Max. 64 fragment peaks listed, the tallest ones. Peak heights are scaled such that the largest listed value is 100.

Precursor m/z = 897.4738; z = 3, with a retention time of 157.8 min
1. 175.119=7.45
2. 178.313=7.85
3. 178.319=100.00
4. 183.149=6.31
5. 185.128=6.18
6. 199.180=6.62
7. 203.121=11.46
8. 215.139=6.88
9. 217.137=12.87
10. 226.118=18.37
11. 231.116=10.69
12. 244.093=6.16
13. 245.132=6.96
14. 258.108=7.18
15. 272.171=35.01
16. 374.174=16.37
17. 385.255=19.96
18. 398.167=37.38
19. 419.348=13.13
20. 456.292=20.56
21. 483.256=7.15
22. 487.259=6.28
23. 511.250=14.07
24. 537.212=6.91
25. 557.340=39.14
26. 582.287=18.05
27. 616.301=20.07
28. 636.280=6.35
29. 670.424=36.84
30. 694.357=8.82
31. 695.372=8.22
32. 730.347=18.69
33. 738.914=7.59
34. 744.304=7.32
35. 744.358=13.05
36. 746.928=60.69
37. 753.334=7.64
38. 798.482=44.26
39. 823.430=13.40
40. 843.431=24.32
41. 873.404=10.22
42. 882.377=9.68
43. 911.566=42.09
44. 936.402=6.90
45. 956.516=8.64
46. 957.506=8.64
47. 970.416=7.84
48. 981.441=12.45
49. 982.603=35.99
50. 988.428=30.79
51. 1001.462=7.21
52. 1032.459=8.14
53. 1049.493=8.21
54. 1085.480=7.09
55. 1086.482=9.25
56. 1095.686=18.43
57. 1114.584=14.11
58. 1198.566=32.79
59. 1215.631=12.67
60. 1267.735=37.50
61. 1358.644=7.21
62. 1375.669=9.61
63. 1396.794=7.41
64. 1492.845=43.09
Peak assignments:
746.93: y14(2+)
798.48: y7
1492.85: y14
911.57: y8
557.34: y5
1267.74: y12
398.17: int. PQGD
670.42: y6
982.60: y9
272.17: y2
1198.57: b10
988.43: b8
456.29: y4
616.30: b5
385.26: y3
1095.69: y10
226.12: int. PQ
582.29: int. PQGDLA
374.17: b3
511.25: int. PQGDL
744.36: b6
217.14: a2
873.40: b7
1086.48: b9+i
970.42: b8-H2O
175.12: y1
258.11: int. EQ
1085.48: b9
245.13: b2
215.14: int. IT
487.26: b4
185.13: int. LA
Proposed peptides: {"MIELEQEDPIPQGDLALQITALPR": "50%", "MLELEQEDPIPQGDLALQITALPR": "50%"}
Mass alone cannot separate the I and L versions.
Neutral mass: 2689.400 Da

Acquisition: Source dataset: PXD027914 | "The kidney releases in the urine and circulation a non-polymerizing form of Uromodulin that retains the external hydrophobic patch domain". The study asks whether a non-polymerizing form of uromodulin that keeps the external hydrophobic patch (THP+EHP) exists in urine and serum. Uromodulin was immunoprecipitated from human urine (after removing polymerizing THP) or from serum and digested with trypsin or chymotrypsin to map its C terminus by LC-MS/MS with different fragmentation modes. enzyme=trypsin. Fragmentation | HCD.